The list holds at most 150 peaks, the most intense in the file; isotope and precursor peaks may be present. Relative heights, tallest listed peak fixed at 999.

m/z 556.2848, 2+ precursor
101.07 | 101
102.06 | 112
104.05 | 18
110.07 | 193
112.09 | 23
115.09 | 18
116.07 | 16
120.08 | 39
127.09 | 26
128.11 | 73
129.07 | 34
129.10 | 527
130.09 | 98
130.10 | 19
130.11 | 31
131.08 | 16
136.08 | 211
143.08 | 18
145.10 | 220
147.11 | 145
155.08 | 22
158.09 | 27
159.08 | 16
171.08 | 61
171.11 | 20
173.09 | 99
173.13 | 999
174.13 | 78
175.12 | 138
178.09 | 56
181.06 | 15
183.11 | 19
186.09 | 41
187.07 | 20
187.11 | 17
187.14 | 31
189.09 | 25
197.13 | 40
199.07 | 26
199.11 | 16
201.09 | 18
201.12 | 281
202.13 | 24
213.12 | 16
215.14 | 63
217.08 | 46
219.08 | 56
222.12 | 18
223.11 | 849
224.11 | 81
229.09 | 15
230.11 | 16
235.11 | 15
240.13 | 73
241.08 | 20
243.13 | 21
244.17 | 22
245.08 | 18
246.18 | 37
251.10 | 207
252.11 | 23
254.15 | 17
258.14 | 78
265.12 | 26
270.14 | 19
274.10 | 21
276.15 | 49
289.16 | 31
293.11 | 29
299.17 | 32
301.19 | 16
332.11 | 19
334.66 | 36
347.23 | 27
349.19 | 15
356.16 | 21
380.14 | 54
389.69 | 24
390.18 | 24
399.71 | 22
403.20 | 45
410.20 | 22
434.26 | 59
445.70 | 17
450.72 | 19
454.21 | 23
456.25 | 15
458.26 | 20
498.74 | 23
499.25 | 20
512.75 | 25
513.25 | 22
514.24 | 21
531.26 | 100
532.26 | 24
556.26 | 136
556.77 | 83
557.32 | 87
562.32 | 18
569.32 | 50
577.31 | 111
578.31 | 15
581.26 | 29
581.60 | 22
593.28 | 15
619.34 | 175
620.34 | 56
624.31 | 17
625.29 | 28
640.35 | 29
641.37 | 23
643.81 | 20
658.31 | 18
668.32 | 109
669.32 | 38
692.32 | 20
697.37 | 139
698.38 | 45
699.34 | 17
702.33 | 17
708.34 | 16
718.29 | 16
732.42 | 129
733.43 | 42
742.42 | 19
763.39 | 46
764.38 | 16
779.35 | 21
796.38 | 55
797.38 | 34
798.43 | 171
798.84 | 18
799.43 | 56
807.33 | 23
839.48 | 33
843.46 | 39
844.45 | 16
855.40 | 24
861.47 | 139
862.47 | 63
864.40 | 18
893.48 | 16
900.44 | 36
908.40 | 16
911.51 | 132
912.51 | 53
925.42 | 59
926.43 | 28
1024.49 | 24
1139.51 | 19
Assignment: SYELGQSTVK - 0.99
Modifications: none; Formula: C48H78N12O18; Theoretical neutral mass: 1110.5557 Da; Explained intensity: 35%; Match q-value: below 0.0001
Assigned peaks: 101.07 -> imm. Q; 102.06 -> imm. E; 129.10 -> y1-H2O; 130.09 -> y1-NH3; 130.11 -> y1-H2O isotope; 136.08 -> imm. Y; 147.11 -> y1; 223.11 -> a2; 224.11 -> a2 isotope; 246.18 -> y2; 251.10 -> b2; 252.11 -> b2 isotope; 299.17 -> int(LGQ); 347.23 -> y3; 380.14 -> b3; 434.26 -> y4; 562.32 -> y5; 619.34 -> y6; 620.34 -> y6 isotope; 732.42 -> y7; 733.43 -> y7 isotope; 843.46 -> y8-H2O; 861.47 -> y8; 862.47 -> y8 isotope

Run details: Species sampled: Drosophila melanogaster. Proteolysis was carried out with trypsin. Spectra were acquired by HCD fragmentation; the instrument was Q Exactive.